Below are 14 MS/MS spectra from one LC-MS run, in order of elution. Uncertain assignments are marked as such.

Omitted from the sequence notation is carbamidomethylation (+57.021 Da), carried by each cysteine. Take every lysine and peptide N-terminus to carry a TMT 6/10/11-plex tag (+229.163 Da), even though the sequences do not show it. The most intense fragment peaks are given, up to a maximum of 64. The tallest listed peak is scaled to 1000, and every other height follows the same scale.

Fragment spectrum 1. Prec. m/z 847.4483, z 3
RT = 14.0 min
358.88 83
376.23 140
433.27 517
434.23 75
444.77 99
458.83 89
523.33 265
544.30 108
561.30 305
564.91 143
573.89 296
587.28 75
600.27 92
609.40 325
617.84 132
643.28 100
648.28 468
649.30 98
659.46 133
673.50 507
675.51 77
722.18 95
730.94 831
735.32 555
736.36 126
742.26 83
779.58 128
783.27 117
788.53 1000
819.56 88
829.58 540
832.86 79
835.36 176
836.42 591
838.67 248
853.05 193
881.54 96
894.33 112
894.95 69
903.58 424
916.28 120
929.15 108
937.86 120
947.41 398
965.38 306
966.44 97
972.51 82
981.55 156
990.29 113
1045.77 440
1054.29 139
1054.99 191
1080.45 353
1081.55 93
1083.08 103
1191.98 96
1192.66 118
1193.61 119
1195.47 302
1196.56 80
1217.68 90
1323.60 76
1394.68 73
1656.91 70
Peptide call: KETVETAQDDETSSQGK (near certain, 99%)
Precursor mass error: +0.3 ppm
Peaks accounted for: 376.23 (y1) | 433.27 (y2) | 561.30 (y3) | 648.28 (y4) | 735.32 (y5) | 836.42 (y6) | 965.38 (y7) | 1080.45 (y8) | 1195.47 (y9) | 1323.60 (y10) | 1394.68 (y11) | 587.28 (b1) | 358.88 (b2++) | 458.83 (b4++) | 523.33 (b5++) | 573.89 (b6++) | 1217.68 (b7) | 609.40 (b7++) | 673.50 (b8++) | 730.94 (b9++) | 788.53 (b10++) | 853.05 (b11++) | 903.58 (b12++) | 990.29 (b14++) | 1054.99 (b15++) | 1083.08 (b16++) | 544.30 (y3-NH3) | 779.58 (b10-H2O++) | 894.33 (b12-H2O++) | 981.55 (b14-H2O++) | 947.41 (b13++ or y7-H2O) | 434.23 (y2 isotope) | 649.30 (y4 isotope) | 736.36 (y5 isotope) | 966.44 (y7 isotope) | 1081.55 (y8 isotope) | 1196.56 (y9 isotope)

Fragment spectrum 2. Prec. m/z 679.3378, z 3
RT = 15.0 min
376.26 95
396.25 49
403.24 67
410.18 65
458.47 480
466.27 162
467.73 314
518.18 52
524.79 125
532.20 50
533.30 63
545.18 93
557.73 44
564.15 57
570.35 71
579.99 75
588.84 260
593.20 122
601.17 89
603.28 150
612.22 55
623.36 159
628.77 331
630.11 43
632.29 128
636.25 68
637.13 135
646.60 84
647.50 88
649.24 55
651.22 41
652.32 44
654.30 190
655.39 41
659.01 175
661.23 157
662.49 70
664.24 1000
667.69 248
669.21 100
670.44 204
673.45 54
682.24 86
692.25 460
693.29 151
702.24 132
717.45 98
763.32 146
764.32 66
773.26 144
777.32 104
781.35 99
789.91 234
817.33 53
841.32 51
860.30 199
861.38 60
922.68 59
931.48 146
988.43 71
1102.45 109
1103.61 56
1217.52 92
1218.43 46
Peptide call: IDSHHDNQSAVAELDR (near certain, 99%)
Precursor mass error: -0.3 ppm
Peaks accounted for: 403.24 (y3) | 532.20 (y4) | 603.28 (y5) | 702.24 (y6) | 773.26 (y7) | 860.30 (y8) | 988.43 (y9) | 1102.45 (y10) | 1217.52 (y11) | 789.91 (y14++) | 545.18 (b3) | 682.24 (b4) | 410.18 (b5++) | 467.73 (b6++) | 524.79 (b7++) | 588.84 (b8++) | 632.29 (b9++) | 667.69 (b10++) | 717.45 (b11++) | 817.33 (b13++) | 931.48 (b15++) | 664.24 (b4-H2O) | 623.36 (b9-H2O++) | 654.30 (a4) | 861.38 (y8 isotope) | 1103.61 (y10 isotope) | 1218.43 (y11 isotope)

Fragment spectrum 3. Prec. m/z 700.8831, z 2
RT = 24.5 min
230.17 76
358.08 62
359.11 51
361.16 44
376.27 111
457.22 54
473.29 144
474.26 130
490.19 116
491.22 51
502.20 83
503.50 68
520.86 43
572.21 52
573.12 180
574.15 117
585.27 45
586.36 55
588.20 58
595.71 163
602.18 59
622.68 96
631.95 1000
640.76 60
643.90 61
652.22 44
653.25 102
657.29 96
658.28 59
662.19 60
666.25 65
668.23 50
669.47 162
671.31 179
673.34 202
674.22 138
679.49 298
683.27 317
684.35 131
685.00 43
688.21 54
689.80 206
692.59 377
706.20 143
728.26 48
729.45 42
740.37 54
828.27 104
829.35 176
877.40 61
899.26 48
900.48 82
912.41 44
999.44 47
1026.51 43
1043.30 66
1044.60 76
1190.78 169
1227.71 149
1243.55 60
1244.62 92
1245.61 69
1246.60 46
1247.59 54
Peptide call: ENVTPEVLDR (very likely, 90%)
Precursor mass error: +0.5 ppm
Peaks accounted for: 502.20 (y4) | 728.26 (y6) | 829.35 (y7) | 473.29 (b2) | 572.21 (b3) | 673.34 (b4) | 899.26 (b6)

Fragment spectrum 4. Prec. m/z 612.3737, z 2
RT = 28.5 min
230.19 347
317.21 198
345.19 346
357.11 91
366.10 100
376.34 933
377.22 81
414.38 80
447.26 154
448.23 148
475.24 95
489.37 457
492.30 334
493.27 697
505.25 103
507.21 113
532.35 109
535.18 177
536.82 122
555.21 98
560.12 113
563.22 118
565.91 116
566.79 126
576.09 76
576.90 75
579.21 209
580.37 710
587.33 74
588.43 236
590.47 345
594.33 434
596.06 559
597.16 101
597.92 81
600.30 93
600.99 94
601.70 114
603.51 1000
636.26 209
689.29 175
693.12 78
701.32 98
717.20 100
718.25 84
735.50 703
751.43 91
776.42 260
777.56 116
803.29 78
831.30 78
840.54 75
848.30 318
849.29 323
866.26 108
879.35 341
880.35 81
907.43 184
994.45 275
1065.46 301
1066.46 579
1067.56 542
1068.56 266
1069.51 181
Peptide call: SMSTVLK (toss-up, 50%) / SMSTVIK (toss-up, 50%)
Peaks accounted for, taking the likeliest candidate: 376.34 (y1) | 489.37 (y2) | 588.43 (y3) | 689.29 (y4) | 345.19 (y4++) | 776.42 (y5) | 907.43 (y6) | 317.21 (b1) | 535.18 (b3) | 636.26 (b4) | 735.50 (b5) | 848.30 (b6) | 507.21 (a3) | 603.51 (prec-H2O++) | 377.22 (y1 isotope) | 777.56 (y5 isotope)

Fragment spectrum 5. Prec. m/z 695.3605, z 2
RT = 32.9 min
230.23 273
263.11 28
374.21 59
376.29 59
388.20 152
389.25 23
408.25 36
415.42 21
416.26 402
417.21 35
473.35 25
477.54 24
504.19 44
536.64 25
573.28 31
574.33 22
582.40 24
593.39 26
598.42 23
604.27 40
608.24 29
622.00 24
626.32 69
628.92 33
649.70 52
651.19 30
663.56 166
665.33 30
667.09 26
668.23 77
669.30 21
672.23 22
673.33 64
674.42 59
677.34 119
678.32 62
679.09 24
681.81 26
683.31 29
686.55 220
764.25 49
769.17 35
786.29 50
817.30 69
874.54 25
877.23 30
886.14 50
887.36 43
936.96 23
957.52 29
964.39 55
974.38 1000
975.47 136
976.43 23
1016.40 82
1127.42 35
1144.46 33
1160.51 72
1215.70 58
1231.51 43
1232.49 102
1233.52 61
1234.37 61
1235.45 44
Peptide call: WPICTEQAR (near certain, 99%)
Precursor mass error: -0.7 ppm
Peaks accounted for: 374.21 (y3) | 604.27 (y5) | 764.25 (y6) | 974.38 (y8) | 416.26 (b1) | 626.32 (b3) | 786.29 (b4) | 1016.40 (b6) | 1144.46 (b7) | 1215.70 (b8) | 1127.42 (b7-NH3) | 388.20 (a1) | 598.42 (a3) | 686.55 (prec-H2O++) | 417.21 (b1 isotope) | 975.47 (y8 isotope)

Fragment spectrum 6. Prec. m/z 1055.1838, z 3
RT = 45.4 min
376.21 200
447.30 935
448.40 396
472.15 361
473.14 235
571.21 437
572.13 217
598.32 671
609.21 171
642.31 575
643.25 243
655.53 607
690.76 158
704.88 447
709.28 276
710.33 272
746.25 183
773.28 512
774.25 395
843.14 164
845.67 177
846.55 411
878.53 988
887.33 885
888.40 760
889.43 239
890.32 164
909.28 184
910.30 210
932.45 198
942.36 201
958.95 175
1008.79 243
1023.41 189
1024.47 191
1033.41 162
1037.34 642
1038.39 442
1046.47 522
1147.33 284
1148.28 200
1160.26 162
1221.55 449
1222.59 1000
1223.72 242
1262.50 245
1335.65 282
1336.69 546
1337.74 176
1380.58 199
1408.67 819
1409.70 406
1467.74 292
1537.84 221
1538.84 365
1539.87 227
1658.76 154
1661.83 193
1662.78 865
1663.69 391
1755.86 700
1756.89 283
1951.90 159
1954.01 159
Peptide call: RGSTASQYDNVPGPELDSGASVEEALER (very likely, 90%)
Precursor mass error: +0.9 ppm
Peaks accounted for: 746.25 (y6) | 845.67 (y7) | 932.45 (y8) | 1147.33 (y11) | 1262.50 (y12) | 1658.76 (y16) | 1755.86 (y17) | 878.53 (y17++) | 598.32 (b9++) | 655.53 (b10++) | 1408.67 (b11) | 704.88 (b11++) | 1008.79 (b17++) | 1160.26 (b21++) | 1951.90 (y19-NH3) | 1380.58 (y27-H2O++ or a11) | 1148.28 (y11 isotope) | 1409.70 (b11 isotope) | 1756.89 (y17 isotope)

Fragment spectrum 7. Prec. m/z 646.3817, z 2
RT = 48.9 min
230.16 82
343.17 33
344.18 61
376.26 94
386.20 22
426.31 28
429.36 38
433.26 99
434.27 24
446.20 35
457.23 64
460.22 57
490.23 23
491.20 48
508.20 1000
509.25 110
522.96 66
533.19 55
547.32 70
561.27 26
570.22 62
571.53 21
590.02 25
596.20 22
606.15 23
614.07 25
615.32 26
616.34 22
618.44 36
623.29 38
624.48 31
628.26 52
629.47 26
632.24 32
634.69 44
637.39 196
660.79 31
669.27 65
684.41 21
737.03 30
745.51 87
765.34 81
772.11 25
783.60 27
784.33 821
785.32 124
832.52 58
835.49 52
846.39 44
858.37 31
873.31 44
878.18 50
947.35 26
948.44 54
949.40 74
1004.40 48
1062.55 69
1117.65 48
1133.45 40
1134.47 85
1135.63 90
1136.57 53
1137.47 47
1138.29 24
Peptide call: NILVDYGLR (near certain, 99%)
Precursor mass error: -0.8 ppm
Peaks accounted for: 508.20 (y4) | 623.29 (y5) | 835.49 (y7) | 948.44 (y8) | 344.18 (b1) | 457.23 (b2) | 570.22 (b3) | 669.27 (b4) | 784.33 (b5) | 947.35 (b6) | 1004.40 (b7) | 1117.65 (b8) | 491.20 (y4-NH3) | 606.15 (y5-NH3) | 637.39 (prec-H2O++) | 509.25 (y4 isotope) | 785.32 (b5 isotope)

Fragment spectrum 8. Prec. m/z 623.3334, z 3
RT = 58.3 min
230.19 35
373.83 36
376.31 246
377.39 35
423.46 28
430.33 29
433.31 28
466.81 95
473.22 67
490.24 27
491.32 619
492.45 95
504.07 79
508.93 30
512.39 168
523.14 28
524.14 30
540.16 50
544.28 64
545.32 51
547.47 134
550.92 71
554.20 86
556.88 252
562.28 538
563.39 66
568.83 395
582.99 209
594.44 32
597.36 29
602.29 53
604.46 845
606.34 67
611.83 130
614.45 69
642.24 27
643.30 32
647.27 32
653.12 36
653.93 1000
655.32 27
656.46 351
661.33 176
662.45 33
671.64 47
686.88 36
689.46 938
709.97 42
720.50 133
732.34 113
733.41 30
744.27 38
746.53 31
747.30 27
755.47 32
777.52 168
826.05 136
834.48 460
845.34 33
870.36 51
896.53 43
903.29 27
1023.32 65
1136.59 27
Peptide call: SGMMQCVIAVADK (near certain, 99%)
Precursor mass error: +0.7 ppm
Peaks accounted for: 376.31 (y1) | 491.32 (y2) | 562.28 (y3) | 661.33 (y4) | 732.34 (y5) | 845.34 (y6) | 423.46 (y6++) | 1023.32 (b7) | 512.39 (b7++) | 1136.59 (b8) | 568.83 (b8++) | 604.46 (b9++) | 653.93 (b10++) | 689.46 (b11++) | 643.30 (y4-H2O) | 377.39 (y1 isotope) | 492.45 (y2 isotope) | 563.39 (y3 isotope) | 662.45 (y4 isotope) | 733.41 (y5 isotope)

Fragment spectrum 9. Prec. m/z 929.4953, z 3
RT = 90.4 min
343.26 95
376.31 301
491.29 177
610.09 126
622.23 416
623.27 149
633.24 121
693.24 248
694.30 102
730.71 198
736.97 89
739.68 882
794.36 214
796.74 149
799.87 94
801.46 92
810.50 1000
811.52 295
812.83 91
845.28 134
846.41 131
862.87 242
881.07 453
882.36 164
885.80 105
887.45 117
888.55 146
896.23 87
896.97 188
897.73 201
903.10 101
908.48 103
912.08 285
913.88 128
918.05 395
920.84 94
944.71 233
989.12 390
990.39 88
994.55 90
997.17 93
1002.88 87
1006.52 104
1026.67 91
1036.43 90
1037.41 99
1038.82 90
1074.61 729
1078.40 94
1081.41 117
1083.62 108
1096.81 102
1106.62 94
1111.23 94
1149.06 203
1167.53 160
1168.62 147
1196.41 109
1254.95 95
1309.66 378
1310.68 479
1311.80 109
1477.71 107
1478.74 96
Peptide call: IPWLAPECLPGGANSLSTAMDK (near certain, 99%)
Precursor mass error: +3.3 ppm
Peaks accounted for: 376.31 (y1) | 491.29 (y2) | 622.23 (y3) | 693.24 (y4) | 794.36 (y5) | 881.07 (y6) | 994.55 (y7) | 1477.71 (y13) | 739.68 (y13++) | 989.12 (y17++) | 343.26 (b1) | 810.50 (b5) | 1036.43 (b7) | 1196.41 (b8) | 1309.66 (b9) | 796.74 (b13++) | 896.97 (b15++) | 997.17 (b17++) | 1149.06 (b20++) | 1081.41 (y8 or y19++) | 623.27 (y3 isotope) | 694.30 (y4 isotope) | 811.52 (b5 isotope) | 1478.74 (y13 isotope)

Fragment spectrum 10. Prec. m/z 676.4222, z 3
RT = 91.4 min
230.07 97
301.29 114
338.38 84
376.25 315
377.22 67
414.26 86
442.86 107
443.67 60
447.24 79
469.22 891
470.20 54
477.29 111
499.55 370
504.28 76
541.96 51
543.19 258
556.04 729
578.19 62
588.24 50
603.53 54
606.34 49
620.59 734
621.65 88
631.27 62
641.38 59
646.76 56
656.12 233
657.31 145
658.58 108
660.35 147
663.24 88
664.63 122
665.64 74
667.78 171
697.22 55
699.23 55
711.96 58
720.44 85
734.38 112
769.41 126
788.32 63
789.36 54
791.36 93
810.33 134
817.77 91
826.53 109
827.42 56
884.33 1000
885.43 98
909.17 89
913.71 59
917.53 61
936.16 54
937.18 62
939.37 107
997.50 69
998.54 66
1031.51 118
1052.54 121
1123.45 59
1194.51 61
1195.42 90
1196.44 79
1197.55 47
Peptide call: VGVTVQALLELPTTK (near certain, 99%)
Precursor mass error: +0.2 ppm
Peaks accounted for: 376.25 (y1) | 477.29 (y2) | 578.19 (y3) | 338.38 (y4++) | 788.32 (y5) | 917.53 (y6) | 884.33 (b7) | 442.86 (b7++) | 997.50 (b8) | 499.55 (b8++) | 556.04 (b9++) | 620.59 (b10++) | 826.53 (b14++) | 301.29 (a1) | 377.22 (y1 isotope) | 885.43 (b7 isotope)

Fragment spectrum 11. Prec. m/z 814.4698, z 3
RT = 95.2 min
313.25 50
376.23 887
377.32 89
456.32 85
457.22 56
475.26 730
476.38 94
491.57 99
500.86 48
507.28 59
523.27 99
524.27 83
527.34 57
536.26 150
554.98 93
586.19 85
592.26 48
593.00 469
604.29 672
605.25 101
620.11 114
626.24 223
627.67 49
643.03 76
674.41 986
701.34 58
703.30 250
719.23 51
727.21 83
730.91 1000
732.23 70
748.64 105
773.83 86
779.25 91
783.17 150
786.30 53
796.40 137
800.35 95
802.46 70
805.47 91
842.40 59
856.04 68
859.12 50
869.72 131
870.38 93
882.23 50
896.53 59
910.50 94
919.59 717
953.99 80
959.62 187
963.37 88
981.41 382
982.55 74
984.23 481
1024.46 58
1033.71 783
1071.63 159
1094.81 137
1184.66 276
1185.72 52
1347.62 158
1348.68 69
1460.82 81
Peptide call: LLAVTDTGALYLYDVEVK (near certain, 99%)
Precursor mass error: +0.2 ppm
Peaks accounted for: 376.23 (y1) | 475.26 (y2) | 604.29 (y3) | 703.30 (y4) | 981.41 (y6) | 456.32 (b2) | 527.34 (b3) | 626.24 (b4) | 727.21 (b5) | 842.40 (b6) | 1071.63 (b9) | 536.26 (b9++) | 1184.66 (b10) | 593.00 (b10++) | 1347.62 (b11) | 674.41 (b11++) | 1460.82 (b12) | 730.91 (b12++) | 869.72 (b14++) | 919.59 (b15++) | 984.23 (b16++) | 1033.71 (b17++) | 586.19 (y3-H2O) | 963.37 (y6-H2O) | 910.50 (b15-H2O++) | 1024.46 (b17-H2O++) | 800.35 (y12++ or y5-H2O) | 377.32 (y1 isotope) | 476.38 (y2 isotope) | 605.25 (y3 isotope) | 1185.72 (b10 isotope) | 1348.68 (b11 isotope)

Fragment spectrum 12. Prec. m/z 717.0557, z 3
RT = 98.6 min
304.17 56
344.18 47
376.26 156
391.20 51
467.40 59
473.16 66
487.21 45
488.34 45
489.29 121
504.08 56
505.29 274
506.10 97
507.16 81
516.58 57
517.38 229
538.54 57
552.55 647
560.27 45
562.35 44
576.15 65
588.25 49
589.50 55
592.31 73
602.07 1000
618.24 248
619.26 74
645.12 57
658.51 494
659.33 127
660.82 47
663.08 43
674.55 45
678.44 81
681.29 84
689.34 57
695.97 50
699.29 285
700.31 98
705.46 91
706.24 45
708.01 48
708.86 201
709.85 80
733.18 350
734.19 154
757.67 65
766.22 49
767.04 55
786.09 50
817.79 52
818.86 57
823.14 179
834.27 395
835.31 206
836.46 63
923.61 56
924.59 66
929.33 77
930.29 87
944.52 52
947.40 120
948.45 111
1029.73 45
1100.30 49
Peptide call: NPPTFFVAVLTDINSER (near certain, 99%)
Precursor mass error: +1.6 ppm
Peaks accounted for: 304.17 (y2) | 391.20 (y3) | 505.29 (y4) | 618.24 (y5) | 733.18 (y6) | 834.27 (y7) | 947.40 (y8) | 344.18 (b1) | 552.55 (b8++) | 602.07 (b9++) | 658.51 (b10++) | 708.86 (b11++) | 823.14 (b13++) | 923.61 (b15++) | 487.21 (y4-H2O) | 930.29 (y8-NH3) | 506.10 (y4 isotope) | 619.26 (y5 isotope) | 734.19 (y6 isotope) | 835.31 (y7 isotope)

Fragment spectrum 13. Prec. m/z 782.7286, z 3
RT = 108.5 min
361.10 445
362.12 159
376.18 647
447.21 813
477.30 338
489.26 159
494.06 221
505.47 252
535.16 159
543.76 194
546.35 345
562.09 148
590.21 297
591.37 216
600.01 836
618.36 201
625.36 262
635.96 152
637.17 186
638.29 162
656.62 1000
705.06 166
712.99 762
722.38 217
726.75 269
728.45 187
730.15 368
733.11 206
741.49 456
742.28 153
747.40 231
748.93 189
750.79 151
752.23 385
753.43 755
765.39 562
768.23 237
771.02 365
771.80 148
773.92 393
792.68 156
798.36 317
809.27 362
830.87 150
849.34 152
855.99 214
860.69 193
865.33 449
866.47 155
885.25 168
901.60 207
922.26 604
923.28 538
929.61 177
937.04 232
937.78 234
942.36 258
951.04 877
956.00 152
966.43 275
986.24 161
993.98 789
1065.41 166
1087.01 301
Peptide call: AYMMDDLELIGLDYLWR (very likely, 90%)
Precursor mass error: +0.0 ppm
Peaks accounted for: 361.10 (y2) | 637.17 (y4) | 752.23 (y5) | 865.33 (y6) | 922.26 (y7) | 753.43 (y12++) | 942.36 (y15++) | 600.01 (b8++) | 656.62 (b9++) | 712.99 (b10++) | 741.49 (b11++) | 798.36 (b12++) | 937.04 (b14++) | 993.98 (b15++) | 1087.01 (b16++) | 362.12 (y2 isotope) | 866.47 (y6 isotope)

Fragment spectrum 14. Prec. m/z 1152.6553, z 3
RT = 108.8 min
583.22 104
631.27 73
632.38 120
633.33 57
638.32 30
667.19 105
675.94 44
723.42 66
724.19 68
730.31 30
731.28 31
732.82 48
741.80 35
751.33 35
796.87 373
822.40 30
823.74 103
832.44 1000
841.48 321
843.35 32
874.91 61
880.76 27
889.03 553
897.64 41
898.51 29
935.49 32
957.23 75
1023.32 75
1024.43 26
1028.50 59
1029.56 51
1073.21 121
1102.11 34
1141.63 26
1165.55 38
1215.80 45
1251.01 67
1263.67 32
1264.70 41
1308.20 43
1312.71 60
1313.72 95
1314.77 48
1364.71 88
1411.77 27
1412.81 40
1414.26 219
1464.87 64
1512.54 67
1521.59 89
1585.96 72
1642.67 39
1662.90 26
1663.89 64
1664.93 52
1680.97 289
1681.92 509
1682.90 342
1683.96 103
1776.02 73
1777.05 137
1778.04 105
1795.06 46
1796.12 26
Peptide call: SLAHLALNDVSLQALPGDVGNLANLVTLELR (near certain, 99%)
Precursor mass error: +2.6 ppm
Peaks accounted for: 631.27 (y5) | 730.31 (y6) | 843.35 (y7) | 1028.50 (y9) | 1141.63 (y10) | 1312.71 (y12) | 1411.77 (y13) | 1680.97 (y16) | 897.64 (y17++) | 638.32 (b4) | 751.33 (b5) | 822.40 (b6) | 935.49 (b7) | 583.22 (b9++) | 1263.67 (b10) | 632.38 (b10++) | 675.94 (b11++) | 796.87 (b13++) | 1662.90 (b14) | 1776.02 (b15) | 1023.32 (b18++) | 1663.89 (y16-NH3) | 1777.05 (y17-NH3) | 1664.93 (y16-NH3 isotope) | 1778.04 (y17-NH3 isotope)

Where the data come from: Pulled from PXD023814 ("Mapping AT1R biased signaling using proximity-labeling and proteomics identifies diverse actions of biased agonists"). Species sampled: Homo sapiens. Doxycycline-induced AT1R-APEX cells, biotin-phenol/H2O2 labeling, TCA precipitation, streptavidin enrichment, LysC/trypsin on-bead digestion, SL-TMT labeling and pooling, Sep-Pak C18; Orbitrap Fusion / Fusion Lumos LC-MS/MS. Sample conditions: material: cells (streptavidin-enriched proximity-labeled proteins); genotype: doxycycline-inducible AT1R-APEX overexpression; extract: biotin-streptavidin enrichment; method: TMT multiplexed labeling, Orbitrap. Protease for the digest: trypsin. Dissociation method: CID. Fragment masses are of low resolution, good to about 0.5 m/z.